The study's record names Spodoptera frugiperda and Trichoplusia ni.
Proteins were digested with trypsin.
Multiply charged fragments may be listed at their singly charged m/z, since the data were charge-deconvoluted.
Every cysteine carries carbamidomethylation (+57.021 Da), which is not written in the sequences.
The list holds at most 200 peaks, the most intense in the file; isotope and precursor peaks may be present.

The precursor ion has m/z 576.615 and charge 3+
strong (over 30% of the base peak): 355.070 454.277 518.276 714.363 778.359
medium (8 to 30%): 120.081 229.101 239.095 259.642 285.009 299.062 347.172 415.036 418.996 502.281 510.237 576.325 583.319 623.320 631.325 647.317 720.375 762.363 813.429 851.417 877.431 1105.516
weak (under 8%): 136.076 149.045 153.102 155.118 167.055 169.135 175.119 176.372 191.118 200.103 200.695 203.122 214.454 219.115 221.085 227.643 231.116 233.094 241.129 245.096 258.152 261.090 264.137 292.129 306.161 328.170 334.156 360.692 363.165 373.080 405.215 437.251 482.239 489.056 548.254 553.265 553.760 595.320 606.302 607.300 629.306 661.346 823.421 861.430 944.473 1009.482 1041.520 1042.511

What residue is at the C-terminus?
Residue: arginine (R).

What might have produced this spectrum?
1. FAQYLPMVMEPVM(ox)R - 98%

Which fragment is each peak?
518.276 y4
454.277 y4-64
778.359 y6
714.363 y6-64
623.320 b5
647.317 y5
347.172 b3
583.319 y5-64
510.237 b4
120.081 imm F
851.417 b7
813.429 y7-64
877.431 y7
259.642 y4^2+
720.375 b6
1105.516 y9
595.320 a5
1041.520 y9-64
191.118 a2
328.170 int(PMV)
175.119 y1
219.115 b2
363.165 int(AQY)
405.215 int(QYL)
553.265 y9^2+
944.473 y8-64
136.076 imm Y
482.239 a4
227.643 y4-64^2+
629.306 y5-18
606.302 b5-17
823.421 a7

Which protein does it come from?
Importin-5 (LOC118262844, A0A2H1V8C6, Spodoptera frugiperda), residues 629 to 642; it is shared, with other genes numbering 2.

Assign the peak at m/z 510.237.
m/z 510.237 is assigned as b4, that is, the first 4 residues (FAQY), charge 1+.

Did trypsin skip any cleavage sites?
Zero.